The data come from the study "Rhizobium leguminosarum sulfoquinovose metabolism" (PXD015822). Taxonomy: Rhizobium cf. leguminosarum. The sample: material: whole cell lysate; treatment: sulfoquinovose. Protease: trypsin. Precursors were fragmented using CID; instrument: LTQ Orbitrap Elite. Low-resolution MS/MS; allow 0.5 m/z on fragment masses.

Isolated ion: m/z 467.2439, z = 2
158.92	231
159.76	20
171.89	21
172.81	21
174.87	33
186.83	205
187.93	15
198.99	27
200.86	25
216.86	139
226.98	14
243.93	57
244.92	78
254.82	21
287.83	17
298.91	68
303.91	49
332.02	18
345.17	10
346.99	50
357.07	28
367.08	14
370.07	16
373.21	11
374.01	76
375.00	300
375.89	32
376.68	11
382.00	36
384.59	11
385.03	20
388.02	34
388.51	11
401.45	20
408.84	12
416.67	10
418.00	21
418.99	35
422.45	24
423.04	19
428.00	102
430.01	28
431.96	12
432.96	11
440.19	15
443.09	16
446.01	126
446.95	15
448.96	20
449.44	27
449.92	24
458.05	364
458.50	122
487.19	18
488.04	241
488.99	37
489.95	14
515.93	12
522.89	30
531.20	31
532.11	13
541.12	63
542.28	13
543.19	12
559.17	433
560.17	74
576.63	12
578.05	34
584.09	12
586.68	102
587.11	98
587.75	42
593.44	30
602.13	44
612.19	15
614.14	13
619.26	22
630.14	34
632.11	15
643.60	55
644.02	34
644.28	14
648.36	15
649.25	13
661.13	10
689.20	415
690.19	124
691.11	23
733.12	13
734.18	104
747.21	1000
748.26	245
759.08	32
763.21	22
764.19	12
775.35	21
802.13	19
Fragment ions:
mz,ion
174.87,y_1
303.91,y_2
488.04,y_4
559.17,y_5
690.19,y_6
747.21,y_7
186.83,b_2
243.93,b_3
446.01,b_5
630.14,b_7
428.00,b_5-H2O
158.92,a_2
346.99,a_4
418.00,a_5
602.13,a_7
375.00,y_3 or b_4
458.05,prec-H2O++
446.95,b_5 M+1
488.99,y_4 M+1
560.17,y_5 M+1
691.11,y_6 M+1
748.26,y_7 M+1
Top candidate: SVGMAIAER
ID confidence: 98%
Other contenders: none in contention
Modified residues: none
Monoisotopic mass: 932.4750 Da
Error: -1.8 ppm
Share of listed intensity explained: 60%
Bond coverage: 6 of 8
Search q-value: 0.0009
Measured neutral mass: 932.473 Da
Cleavage: one end was not made by the enzyme
Order not shown by the fragments: S1-V2, I6-A7